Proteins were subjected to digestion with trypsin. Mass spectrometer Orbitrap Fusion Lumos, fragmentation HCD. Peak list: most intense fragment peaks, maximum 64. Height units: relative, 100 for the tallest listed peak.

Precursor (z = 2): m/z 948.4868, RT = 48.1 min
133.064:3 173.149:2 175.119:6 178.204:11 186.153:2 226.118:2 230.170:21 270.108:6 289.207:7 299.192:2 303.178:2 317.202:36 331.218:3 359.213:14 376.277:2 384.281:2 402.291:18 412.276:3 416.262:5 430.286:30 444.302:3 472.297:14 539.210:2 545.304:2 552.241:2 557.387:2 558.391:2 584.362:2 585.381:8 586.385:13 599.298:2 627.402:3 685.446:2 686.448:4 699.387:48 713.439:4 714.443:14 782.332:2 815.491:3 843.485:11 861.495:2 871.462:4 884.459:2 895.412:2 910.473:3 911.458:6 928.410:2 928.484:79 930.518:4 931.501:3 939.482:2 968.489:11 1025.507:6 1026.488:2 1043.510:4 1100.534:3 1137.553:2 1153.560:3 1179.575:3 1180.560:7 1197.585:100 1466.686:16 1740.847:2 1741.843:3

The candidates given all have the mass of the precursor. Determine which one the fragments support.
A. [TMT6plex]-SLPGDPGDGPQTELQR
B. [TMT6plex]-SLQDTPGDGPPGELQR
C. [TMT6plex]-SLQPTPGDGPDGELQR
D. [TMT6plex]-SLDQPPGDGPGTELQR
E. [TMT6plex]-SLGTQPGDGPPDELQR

Final answer: A, [TMT6plex]-SLPGDPGDGPQTELQR. Ion matches (b and y): 17 for A, 15 for B, 7 for C, 7 for D and 10 for E.

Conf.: near certain
Ions assigned: 175.119 = y1, 226.118 = internal PQ, 230.170 = cleaved tag, 270.108 = internal PGD, 289.207 = a1, 303.178 = y2, 317.202 = b1, 402.291 = a2, 412.276 = b2-H2O, 416.262 = y3, 430.286 = b2, 539.210 = internal PGDPGD, 545.304 = y4, 552.241 = internal PGDGPQ, 584.362 = b4, 599.298 = y11++, 699.387 = b5, 871.462 = y7, 910.473 = y8-H2O, 911.458 = y8-NH3, 928.484 = y8, 939.482 = precursor-H2O++, 968.489 = b8, 1025.507 = b9, 1026.488 = y9-NH3, 1043.510 = y9, 1100.534 = y10, 1179.575 = y11-H2O, 1180.560 = y11-NH3, 1197.585 = y11, 1466.686 = y14